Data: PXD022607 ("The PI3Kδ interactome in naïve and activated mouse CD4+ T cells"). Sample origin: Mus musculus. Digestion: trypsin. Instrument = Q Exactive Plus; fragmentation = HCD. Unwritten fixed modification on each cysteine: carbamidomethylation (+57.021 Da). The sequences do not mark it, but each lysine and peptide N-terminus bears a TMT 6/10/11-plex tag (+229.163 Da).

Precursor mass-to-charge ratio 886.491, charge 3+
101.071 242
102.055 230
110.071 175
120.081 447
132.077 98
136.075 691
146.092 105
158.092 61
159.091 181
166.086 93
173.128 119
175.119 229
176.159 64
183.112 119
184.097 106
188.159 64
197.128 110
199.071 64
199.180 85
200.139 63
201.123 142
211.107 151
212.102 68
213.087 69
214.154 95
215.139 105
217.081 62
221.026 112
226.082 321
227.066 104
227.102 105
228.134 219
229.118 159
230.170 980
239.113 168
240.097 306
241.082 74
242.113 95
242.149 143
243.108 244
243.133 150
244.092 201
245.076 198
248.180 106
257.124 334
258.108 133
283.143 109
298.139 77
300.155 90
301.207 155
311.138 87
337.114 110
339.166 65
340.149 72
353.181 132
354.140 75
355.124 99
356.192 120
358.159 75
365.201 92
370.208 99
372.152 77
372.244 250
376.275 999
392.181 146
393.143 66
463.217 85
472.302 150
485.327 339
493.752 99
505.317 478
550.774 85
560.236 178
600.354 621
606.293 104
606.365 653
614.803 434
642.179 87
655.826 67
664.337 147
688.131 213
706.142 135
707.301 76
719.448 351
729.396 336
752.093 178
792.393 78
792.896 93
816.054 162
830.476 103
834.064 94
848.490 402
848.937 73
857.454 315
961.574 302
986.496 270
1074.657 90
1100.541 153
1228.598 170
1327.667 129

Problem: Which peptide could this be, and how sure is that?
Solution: AALDEQENQVQQLIELTEK
Assignment confidence: 90%

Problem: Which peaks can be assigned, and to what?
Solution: 101.071 [imm Q], 102.055 [imm E], 230.170 [whole tag], 300.155 [int(ALD)], 301.207 [b1], 340.149 [int(LDE-H2O)], 354.140 [int(QEN-H2O)], 356.192 [int(QVQ)], 358.159 [int(LDE)], 370.208 [int(QQL)], 372.152 [int(QEN)], 372.244 [b2], 376.275 [y1], 485.327 [b3], 505.317 [y2], 600.354 [b4], 606.365 [y3], 719.448 [y4], 729.396 [b5], 830.476 [y5-H2O], 848.490 [y5], 857.454 [b6], 961.574 [y6], 986.496 [b7], 1074.657 [y7], 1100.541 [b8], 1228.598 [b9], 1327.667 [b10]

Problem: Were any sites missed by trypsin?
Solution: None.

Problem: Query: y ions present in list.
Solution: y1, y2, y3, y4, y5, y6 and y7.

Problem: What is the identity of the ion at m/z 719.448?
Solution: The m/z 719.448 peak is y4, meaning the last 4 residues (LTEK), charge 1+.

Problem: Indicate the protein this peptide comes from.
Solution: GTPase IMAP family member 9 (Gimap9, G3X987), residues 171 to 189.